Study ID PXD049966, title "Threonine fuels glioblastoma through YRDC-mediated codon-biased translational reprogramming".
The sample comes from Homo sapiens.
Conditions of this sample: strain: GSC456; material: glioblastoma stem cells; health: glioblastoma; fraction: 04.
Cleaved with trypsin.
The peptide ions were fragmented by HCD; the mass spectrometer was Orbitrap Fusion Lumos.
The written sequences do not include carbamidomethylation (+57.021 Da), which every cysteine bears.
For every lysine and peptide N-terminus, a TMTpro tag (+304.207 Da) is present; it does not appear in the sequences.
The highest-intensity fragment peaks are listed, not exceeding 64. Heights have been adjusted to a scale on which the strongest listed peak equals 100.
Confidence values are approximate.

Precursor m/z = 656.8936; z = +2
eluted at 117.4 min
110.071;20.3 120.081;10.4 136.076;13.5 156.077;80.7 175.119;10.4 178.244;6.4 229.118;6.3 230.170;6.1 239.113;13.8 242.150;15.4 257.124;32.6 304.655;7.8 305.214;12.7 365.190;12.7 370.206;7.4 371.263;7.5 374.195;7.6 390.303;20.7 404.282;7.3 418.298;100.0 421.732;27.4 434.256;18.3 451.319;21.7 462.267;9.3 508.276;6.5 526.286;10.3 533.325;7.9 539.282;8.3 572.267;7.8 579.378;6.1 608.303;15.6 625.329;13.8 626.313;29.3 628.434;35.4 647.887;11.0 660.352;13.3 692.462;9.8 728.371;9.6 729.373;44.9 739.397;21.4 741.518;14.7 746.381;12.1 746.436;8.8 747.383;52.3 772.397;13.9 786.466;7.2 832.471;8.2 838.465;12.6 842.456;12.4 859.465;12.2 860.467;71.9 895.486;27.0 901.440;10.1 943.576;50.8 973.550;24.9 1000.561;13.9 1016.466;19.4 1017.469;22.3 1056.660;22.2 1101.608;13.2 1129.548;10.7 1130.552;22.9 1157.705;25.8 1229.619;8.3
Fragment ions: 156.077 y1 +H | 257.124 y2 +T | 370.206 y3 +L | 572.267 y5 +SD | 895.486 y8 +PLL | 418.298 b1 +I | 628.434 b3 +PL | 741.518 b4 +L | 943.576 b6 +SD | 1056.660 b7 +L | 1157.705 b8 +T | 239.113 y2-H2O | 390.303 a1 | 647.887 prec-H2O²⁺ | 526.286 internal PLLSD | 110.071 imm. H | 305.214 tag ion
Best candidate: IPLLSDLTH
Chance of being right: 0.99
Other contenders: none
PTMs: only the fixed ones; Theoretical neutral mass: 1311.7723 Da; Error: +0.3 ppm; Explained intensity: 40%; Backbone bonds with an ion: 6 of 8; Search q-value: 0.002; Source protein: Peroxiredoxin-4 (PRDX4, Q13162); Location: 174-182; Taxon: Homo sapiens; Observed mass: 1311.773 Da; Cleavage: one end was not made by the enzyme; Stretches of unproven order: P2-L3, S5-D6